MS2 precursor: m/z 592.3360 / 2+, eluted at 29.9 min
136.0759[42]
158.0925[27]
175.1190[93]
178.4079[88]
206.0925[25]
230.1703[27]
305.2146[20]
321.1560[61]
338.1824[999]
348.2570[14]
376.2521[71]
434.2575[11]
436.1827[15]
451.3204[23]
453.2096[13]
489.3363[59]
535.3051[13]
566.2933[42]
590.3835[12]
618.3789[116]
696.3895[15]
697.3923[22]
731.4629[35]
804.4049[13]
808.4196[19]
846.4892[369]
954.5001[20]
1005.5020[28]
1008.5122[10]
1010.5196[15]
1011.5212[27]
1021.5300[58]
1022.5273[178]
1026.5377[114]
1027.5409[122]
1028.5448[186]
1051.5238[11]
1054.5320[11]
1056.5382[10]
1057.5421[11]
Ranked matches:
- (+304.21)-ALELDYR (secure)
Mods: a TMTpro tag on the N-terminus; Molecular formula: C47[13C]7H87N11[15N]2O16; Monoisotopic mass: 1182.6569 Da; Precursor mass error: +0.4 ppm; Cleavages seen: 6 of 6; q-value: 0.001; Source protein: 2',5'-phosphodiesterase 12 (PDE12, Q6L8Q7); Protein positions: 325-331; Neutral mass: 1182.657 Da; Termini: one end was not made by the enzyme; Residues whose order the peaks leave open: none
What each peak is:
mz,ion
136.0759,immonium Y
158.0925,y1-NH3
175.1190,y1
305.2146,intact tag
321.1560,y2-NH3
338.1824,y2
348.2570,a1
376.2521,b1
436.1827,y3-NH3
453.2096,y3
489.3363,b2
566.2933,y4
590.3835,a3
618.3789,b3
731.4629,b4
808.4196,y6
846.4892,b5

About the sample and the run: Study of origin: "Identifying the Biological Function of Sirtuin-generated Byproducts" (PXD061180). Species sampled: Homo sapiens. Recorded for this sample: strain: HCT116; material: cell lysate; extract: soluble fraction after 48-58 °C heat gradient; multiplexed treatments: water control, O-acetyl-ADP-ribose, ADP-ribose, nicotinamide, NAD, AMP (1 mM each). The enzyme used for digestion was trypsin. Spectra were recorded on Orbitrap Fusion Lumos using HCD fragmentation.